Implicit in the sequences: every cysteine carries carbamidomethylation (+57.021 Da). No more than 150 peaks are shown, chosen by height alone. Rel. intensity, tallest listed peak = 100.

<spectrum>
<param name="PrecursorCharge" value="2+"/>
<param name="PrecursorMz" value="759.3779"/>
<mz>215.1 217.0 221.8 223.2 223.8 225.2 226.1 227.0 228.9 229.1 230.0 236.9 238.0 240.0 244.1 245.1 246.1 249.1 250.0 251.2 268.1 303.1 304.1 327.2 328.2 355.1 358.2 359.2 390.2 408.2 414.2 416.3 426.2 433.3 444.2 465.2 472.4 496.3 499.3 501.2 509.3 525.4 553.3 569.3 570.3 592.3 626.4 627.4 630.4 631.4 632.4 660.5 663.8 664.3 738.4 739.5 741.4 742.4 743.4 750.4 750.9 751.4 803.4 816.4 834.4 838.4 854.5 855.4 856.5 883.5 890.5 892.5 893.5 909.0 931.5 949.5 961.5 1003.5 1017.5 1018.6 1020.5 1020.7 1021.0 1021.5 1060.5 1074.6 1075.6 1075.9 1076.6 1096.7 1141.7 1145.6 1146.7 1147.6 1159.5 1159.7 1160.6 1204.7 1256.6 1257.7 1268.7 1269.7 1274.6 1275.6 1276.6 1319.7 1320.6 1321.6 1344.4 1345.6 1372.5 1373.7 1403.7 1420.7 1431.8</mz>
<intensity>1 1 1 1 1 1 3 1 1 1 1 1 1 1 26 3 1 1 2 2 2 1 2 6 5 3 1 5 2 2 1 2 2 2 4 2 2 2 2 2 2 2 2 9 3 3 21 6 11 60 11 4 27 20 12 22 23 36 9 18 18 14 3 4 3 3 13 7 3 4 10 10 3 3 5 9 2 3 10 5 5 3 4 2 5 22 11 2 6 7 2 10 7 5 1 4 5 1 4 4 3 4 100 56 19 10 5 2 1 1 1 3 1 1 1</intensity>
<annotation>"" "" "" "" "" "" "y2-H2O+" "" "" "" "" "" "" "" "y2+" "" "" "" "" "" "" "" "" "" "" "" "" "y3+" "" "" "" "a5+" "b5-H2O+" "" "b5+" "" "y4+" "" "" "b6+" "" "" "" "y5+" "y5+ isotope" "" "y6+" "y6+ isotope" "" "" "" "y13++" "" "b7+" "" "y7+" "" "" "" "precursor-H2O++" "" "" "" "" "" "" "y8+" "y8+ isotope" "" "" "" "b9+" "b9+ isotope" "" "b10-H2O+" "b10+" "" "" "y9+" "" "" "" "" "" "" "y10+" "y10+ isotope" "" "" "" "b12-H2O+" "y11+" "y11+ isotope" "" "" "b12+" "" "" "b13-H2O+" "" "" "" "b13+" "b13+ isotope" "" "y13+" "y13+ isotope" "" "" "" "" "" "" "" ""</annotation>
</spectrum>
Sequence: PTSSAGYDLGPLDPK
Conf.: 99%
PTMs: none
Molecular formula: C67H104N16O24
Theoretical neutral mass: 1516.7409 Da
Error: +0.2 ppm
Share of listed intensity explained: 52%
Cleavages seen: 11 of 14
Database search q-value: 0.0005
Protein: Peptide methionine sulfoxide reductase MsrB (msrB, A0A1E7YLS5)
Location: 2-16
Protein's organism: Acidithiobacillus caldus
Precursor neutral mass: 1516.741 Da
Order not fixed by the main ion series: P1-T2, P14-K15

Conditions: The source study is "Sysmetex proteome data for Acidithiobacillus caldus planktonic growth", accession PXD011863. Species of origin: Acidithiobacillus caldus. Cells pelleted, proteins acetone-precipitated, urea/thiourea dissolved, reduced, alkylated, digested with LysC and trypsin, STAGE-tip cleanup; nanoUPLC HSS T3 C18, 180 min gradient, LTQ Orbitrap Elite positive mode, CID ion-trap MS/MS. Proteolytic enzyme: trypsin. The instrument was LTQ Orbitrap Elite. Low-resolution MS/MS; allow 0.5 m/z on fragment masses.